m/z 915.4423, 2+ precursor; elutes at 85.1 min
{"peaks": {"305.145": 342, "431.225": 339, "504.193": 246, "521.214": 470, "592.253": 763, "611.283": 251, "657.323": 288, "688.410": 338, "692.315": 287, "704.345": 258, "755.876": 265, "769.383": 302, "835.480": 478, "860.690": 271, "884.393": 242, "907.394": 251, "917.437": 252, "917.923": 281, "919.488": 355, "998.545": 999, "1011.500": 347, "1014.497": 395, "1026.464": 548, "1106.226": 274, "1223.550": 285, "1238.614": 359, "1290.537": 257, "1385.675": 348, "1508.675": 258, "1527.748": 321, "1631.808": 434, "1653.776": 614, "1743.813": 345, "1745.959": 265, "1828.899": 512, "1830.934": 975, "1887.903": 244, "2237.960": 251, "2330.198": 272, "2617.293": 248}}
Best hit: FHPWSIEEIVASEQSA [very likely]
Explained intensity: 25%; Cleavages seen: 5 of 15; Source protein: Protein YecM (yecM, P52007); Location: 173-188; Residues the ladder does not order: F1-E8, I9-V10, S12-E13, S15-A16
Peak identities: {"y3": 305.15, "y5-NH3": 504.19, "y5": 521.21, "y6": 592.25, "b8": 1026.46, "b10": 1238.61, "y14-H2O": 1527.75, "b14": 1653.78}

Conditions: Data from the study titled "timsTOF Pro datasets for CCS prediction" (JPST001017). Sample from Escherichia coli. Tryptic digest of Escherichia coli proteins was fractionated by strong cation exchange (SCX) StageTips and measured on a trapped ion mobility instrument. The data serve to test a model that predicts peptide collision cross section (CCS) values. Tryptic digest of E. coli proteins, SCX StageTip fractionation, LC-MS/MS on timsTOF Pro with trapped ion mobility. The sample: run type: fraction series; extract: tryptic digest, SCX StageTip fractionation; fraction: SCX fraction 1. Digestion of the proteins employed trypsin. Which instrument? timsTOF Pro.